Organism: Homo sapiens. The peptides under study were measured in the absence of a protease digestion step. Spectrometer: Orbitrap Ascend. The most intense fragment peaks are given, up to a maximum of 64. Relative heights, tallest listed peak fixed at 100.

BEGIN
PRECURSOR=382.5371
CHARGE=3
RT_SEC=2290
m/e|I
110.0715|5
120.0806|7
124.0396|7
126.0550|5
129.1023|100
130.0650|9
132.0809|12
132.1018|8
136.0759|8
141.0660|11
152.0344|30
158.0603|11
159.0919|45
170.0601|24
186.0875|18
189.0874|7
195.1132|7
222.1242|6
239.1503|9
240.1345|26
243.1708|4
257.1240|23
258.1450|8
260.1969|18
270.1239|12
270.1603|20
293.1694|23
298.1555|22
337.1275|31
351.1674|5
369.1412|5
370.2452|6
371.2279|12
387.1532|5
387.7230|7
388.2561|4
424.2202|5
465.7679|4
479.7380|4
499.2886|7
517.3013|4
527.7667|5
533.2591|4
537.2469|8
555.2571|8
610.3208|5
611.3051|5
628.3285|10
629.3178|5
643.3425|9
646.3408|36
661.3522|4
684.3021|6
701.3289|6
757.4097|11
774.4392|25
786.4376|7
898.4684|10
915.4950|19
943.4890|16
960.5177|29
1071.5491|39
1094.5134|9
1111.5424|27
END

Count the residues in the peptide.
Residue count: 9.

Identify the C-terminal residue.
Leucine or isoleucine, L/I.

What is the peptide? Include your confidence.
* GQWKEEQKL | 99%

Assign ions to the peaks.
  159.09 imm W
  1071.55 y8-NH3
  646.34 y5
  960.52 y7
  774.44 y6
  186.09 b2
  260.20 y2
  943.49 y7-NH3
  371.23 y3-NH3
  757.41 y6-NH3
  628.33 y5-H2O
  132.10 y1
  499.29 y4-H2O
  387.72 y6 2+
  370.25 y3-H2O
  369.14 EEQ-H2O internal
  629.32 y5-NH3
  387.15 EEQ internal
  243.17 y2-NH3
  517.30 y4
  388.26 y3

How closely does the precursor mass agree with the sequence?
From the calculated m/z, 382.5365, an error of +1.6 ppm follows.